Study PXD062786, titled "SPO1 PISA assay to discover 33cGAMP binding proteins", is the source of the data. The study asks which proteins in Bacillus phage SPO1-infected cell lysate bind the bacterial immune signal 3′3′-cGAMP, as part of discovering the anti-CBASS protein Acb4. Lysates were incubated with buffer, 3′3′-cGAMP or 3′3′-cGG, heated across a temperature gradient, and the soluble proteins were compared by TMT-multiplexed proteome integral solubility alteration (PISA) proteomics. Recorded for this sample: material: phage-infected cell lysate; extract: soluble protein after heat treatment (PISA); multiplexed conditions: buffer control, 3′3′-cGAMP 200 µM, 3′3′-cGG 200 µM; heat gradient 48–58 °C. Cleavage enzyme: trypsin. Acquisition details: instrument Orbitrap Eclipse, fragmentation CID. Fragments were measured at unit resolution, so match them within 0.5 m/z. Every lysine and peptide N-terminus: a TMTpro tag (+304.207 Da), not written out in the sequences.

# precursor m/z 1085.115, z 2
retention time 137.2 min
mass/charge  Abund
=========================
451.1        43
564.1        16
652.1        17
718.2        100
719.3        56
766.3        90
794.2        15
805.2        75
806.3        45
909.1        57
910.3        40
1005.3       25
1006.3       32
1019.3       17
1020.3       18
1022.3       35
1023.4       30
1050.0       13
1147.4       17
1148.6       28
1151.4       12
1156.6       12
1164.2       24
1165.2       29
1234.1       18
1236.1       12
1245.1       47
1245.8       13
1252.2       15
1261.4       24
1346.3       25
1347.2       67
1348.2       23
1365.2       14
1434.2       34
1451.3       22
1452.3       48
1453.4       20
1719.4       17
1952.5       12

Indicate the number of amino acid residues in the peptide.
A total of 16 residues.

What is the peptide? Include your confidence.
GTTTEDIAASISPGLK
Estimated probability: 99%
Also possible: -

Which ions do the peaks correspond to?
718.2  y(4)
805.2  y(5)
909.1  b(6)
719.3  y(4) isotope
806.3  y(5) isotope
451.1  y(1)
910.3  b(6) isotope
1022.3  b(7)
1005.3  y(7)
1346.3  b(11)-H2O
1164.2  b(9)
1451.3  b(12)
1147.4  y(9)
564.1  b(3) or y(2)
794.2  b(5)

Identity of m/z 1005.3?
Ion y(7) is the peak at m/z 1005.3: the last 7 residues (SISPGLK), charge 1+.

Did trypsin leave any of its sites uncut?
None were missed.

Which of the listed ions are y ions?
y1, y4, y5, y7 and y9.